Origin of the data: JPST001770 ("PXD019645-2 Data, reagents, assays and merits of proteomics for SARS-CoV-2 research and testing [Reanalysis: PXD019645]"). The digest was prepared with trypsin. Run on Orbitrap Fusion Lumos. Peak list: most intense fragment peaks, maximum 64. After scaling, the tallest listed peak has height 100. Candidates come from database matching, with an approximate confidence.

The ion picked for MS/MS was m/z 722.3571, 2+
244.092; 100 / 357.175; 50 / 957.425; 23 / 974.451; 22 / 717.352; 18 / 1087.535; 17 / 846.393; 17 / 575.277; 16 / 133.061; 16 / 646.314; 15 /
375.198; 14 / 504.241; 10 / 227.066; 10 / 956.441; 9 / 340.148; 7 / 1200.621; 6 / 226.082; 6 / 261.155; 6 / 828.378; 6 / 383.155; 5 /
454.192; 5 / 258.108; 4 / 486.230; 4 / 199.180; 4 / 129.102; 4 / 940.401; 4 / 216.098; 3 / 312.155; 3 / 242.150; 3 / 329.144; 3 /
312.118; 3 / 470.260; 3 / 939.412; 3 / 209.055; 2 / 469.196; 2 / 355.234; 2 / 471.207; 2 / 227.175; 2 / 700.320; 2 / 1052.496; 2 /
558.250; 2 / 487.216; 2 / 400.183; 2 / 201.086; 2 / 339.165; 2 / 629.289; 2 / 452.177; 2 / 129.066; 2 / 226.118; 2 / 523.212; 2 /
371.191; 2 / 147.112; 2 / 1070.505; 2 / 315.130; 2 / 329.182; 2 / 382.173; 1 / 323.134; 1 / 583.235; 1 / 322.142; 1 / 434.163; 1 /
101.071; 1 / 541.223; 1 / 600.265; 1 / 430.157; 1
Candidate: DQLIQEAAAENNK
ID confidence: 99%
Elemental formula: C59H98N18O24
Calculated monoisotopic mass: 1442.7001 Da
Precursor mass error: -0.3 ppm
Explained intensity: 87%
Neutral mass: 1442.700 Da
Residues whose order the peaks leave open: D1-Q2
Fragment ions:
244.092; 100 [b2] / 357.175; 50 [b3] / 957.425; 23 [y9-NH3] / 974.451; 22 [y9] / 717.352; 18 [y7] / 1087.535; 17 [y10] / 846.393; 17 [y8] / 575.277; 16 [y5] / 133.061; 16 [?] / 646.314; 15 [y6] /
375.198; 14 [y3] / 504.241; 10 [y4] / 227.066; 10 [b2-NH3] / 956.441; 9 [y9-H2O] / 340.148; 7 [b3-NH3] / 1200.621; 6 [y11] / 226.082; 6 [b2-H2O] / 261.155; 6 [y2] / 828.378; 6 [y8-H2O] / 383.155; 5 [?] /
454.192; 5 [?] / 258.108; 4 [internal QE] / 486.230; 4 [y4-H2O] / 199.180; 4 [internal LI-CO] / 129.102; 4 [y1-H2O] / 940.401; 4 [?] / 216.098; 3 [a2] / 312.155; 3 [?] / 242.150; 3 [internal QL] / 329.144; 3 [internal QEA] /
312.118; 3 [?] / 470.260; 3 [b4] / 939.412; 3 [?] / 209.055; 2 [?] / 469.196; 2 [?] / 355.234; 2 [internal QLI] / 471.207; 2 [?] / 227.175; 2 [internal LI] / 700.320; 2 [y7-NH3] / 1052.496; 2 [b10-NH3] /
558.250; 2 [y5-NH3] / 487.216; 2 [y4-NH3] / 400.183; 2 [internal QEAA] / 201.086; 2 [internal EA] / 339.165; 2 [b3-H2O] / 629.289; 2 [y6-NH3] / 452.177; 2 [?] / 129.066; 2 [?] / 226.118; 2 [?] / 523.212; 2 [?] /
371.191; 2 [internal IQE] / 147.112; 2 [y1] / 1070.505; 2 [y10-NH3] / 315.130; 2 [internal AEN] / 329.182; 2 [a3] / 382.173; 1 [?] / 323.134; 1 [?] / 583.235; 1 [?] / 322.142; 1 [?] / 434.163; 1 [?] /
101.071; 1 [Q immonium] / 541.223; 1 [?] / 600.265; 1 [?] / 430.157; 1 [?]